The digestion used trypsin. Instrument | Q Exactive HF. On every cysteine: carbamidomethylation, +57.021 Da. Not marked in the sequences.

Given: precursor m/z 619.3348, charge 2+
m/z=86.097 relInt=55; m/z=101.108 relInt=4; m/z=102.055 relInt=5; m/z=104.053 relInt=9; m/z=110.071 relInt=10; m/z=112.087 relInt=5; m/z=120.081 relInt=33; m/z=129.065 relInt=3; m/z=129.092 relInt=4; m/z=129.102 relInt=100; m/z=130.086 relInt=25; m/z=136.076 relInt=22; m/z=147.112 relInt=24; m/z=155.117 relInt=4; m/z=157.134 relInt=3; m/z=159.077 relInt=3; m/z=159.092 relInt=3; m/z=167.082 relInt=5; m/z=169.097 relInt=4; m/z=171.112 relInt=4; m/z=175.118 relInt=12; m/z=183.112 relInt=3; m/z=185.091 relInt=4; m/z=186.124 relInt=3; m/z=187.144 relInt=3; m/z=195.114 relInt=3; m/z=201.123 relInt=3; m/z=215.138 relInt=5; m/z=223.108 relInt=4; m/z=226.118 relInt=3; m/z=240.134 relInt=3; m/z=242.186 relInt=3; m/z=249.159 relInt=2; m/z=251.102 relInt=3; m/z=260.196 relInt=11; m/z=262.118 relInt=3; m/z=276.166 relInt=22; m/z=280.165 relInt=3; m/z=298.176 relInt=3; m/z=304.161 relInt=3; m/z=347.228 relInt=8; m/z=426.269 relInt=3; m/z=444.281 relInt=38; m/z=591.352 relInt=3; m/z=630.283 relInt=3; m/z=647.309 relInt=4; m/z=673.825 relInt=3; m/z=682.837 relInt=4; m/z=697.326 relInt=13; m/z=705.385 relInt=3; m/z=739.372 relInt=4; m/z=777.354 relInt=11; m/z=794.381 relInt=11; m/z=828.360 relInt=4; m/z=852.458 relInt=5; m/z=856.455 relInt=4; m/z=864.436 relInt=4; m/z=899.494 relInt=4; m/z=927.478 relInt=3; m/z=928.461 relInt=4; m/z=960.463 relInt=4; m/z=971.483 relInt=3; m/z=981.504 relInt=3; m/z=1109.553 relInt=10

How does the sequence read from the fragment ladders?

Precursor (2+) at m/z 619.3348: neutral mass 1236.655 Da.

y series, C-terminal end first, starting from the mass of water plus a proton (19.018):
y1 147.112: +128.094 = K
y2 260.196: +113.084 = L/I
y3 347.228: +87.032 = S
y4 444.281: +97.053 = P
y5 591.352: +147.071 = F
y6 705.385: +114.033 = N
y7 852.458: +147.073 = F
y8 981.504: +129.046 = E
y? 1109.553: +128.049 = a gap (could be Q, or A + G, in either order)
Between the last y ion and the whole peptide (MH+): 128.11 = K

The b series is read from the N-terminus and starts from a proton (1.007):
b2 186.124: +185.117 = a gap (could be G + K, in either order)
b? 647.309: +461.185 = a gap (residues unknown)
b? 794.381: +147.072 = F

From b 186.124, y 1109.553 and the neutral mass: 57.01 = G
From b 186.124, y 981.504 and the neutral mass: 71.04 = A

The peptide matched here is KGAEFNFPSLK; its mass is calculated as 1236.650 Da. The mass differences alone cannot distinguish L from I.

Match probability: 0.99
What each peak is:
- 86.097: immonium L/I
- 101.108: a1
- 102.055: immonium E
- 120.081: immonium F
- 129.065: int. GA
- 129.102: y1-18
- 130.086: y1-17
- 147.112: y1
- 167.082: int. PS-18
- 169.097: b2-17
- 183.112: int. SL-18
- 185.091: int. PS
- 186.124: b2
- 201.123: int. SL
- 240.134: b3-17
- 242.186: y2-18
- 260.196: y2
- 262.118: int. FN
- 280.165: int. PSL-18
- 298.176: int. PSL
- 347.228: y3
- 426.269: y4-18
- 444.281: y4
- 591.352: y5
- 630.283: b6-17
- 647.309: b6
- 705.385: y6
- 777.354: b7-17
- 794.381: b7
- 852.458: y7
- 960.463: b9-18
- 981.504: y8
- 1109.553: y10